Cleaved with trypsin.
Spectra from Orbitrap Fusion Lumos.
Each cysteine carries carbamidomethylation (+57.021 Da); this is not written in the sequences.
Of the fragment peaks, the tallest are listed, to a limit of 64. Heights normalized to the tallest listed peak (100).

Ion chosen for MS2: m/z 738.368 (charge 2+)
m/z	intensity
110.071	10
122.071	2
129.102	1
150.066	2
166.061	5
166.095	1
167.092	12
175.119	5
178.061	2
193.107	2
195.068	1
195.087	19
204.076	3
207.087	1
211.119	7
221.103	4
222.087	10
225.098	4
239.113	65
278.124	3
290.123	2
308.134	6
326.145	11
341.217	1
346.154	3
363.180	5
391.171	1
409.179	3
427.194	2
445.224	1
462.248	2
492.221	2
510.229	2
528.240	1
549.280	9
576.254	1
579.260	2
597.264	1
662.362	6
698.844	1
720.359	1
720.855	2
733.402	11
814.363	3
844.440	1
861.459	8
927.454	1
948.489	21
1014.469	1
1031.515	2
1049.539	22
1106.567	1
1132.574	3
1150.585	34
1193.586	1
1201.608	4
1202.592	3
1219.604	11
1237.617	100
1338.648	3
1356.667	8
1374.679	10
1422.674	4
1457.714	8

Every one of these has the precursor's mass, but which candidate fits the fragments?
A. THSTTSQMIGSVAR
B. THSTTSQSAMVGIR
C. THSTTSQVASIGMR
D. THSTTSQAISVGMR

Option D, THSTTSQAISVGMR. In terms of matched b and y ions, the counts are 12 for A, 12 for B, 13 for C and 18 for D.

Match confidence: confident, 99%
Labelled peaks:
m/z 175.119: y1
m/z 363.180: y3
m/z 462.248: y4
m/z 549.280: y5
m/z 662.362: y6
m/z 733.402: y7
m/z 861.459: y8
m/z 948.489: y9
m/z 1049.539: y10
m/z 1150.585: y11
m/z 1237.617: y12
m/z 1374.679: y13
m/z 239.113: b2
m/z 326.145: b3
m/z 427.194: b4
m/z 528.240: b5
m/z 814.363: b8
m/z 927.454: b9
m/z 346.154: y3-17
m/z 445.224: y4-17
m/z 844.440: y8-17
m/z 1132.574: y11-18
m/z 1219.604: y12-18
m/z 1356.667: y13-18
m/z 221.103: b2-18
m/z 308.134: b3-18
m/z 409.179: b4-18
m/z 510.229: b5-18
m/z 597.264: b6-18
m/z 211.119: a2
m/z 207.087: internal-HS-18
m/z 225.098: internal-HS
m/z 110.071: immonium H